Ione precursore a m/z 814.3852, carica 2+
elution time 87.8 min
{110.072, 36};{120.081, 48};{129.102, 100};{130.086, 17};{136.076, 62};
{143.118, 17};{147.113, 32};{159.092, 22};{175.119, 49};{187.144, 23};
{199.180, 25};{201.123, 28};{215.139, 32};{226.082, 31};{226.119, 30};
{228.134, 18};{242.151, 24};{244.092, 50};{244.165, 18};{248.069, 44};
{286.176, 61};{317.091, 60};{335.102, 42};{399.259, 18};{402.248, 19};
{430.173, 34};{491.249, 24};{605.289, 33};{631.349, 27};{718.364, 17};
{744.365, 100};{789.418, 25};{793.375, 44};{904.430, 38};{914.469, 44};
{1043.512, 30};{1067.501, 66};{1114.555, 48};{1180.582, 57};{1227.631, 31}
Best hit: SC[Carbamidomethyl]SILYDALNTQDK
Match confidence: very strong
Other possibilities: n/a
PTMs: carbamidomethylation on C2
Calculated monoisotopic mass: 1626.7559 Da
Cleavages seen: 10 of 13
Precursor neutral mass: 1626.756 Da
Residues the ladder does not order: S1-C2, T11-D13
Interpreted peaks: 129.102 = y1-H2O, 1067.501 = y9, 136.076 = imm. Y, 317.091 = b3-H2O, 1180.582 = y10, 248.069 = b2, 335.102 = b3, 904.430 = y8, 430.173 = b4-H2O, 605.289 = y5, 147.113 = y1, 789.418 = y7, 491.249 = y4, 130.086 = y1-NH3, 718.364 = y6

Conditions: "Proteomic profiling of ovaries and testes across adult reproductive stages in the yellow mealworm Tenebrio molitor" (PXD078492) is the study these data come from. The origin of the sample is Tenebrio molitor. Conditions of this sample: material: ovary; time: 1 days post-eclosion. Peptides were produced with trypsin as the protease. MS instrument: Q Exactive HF | fragmentation: HCD.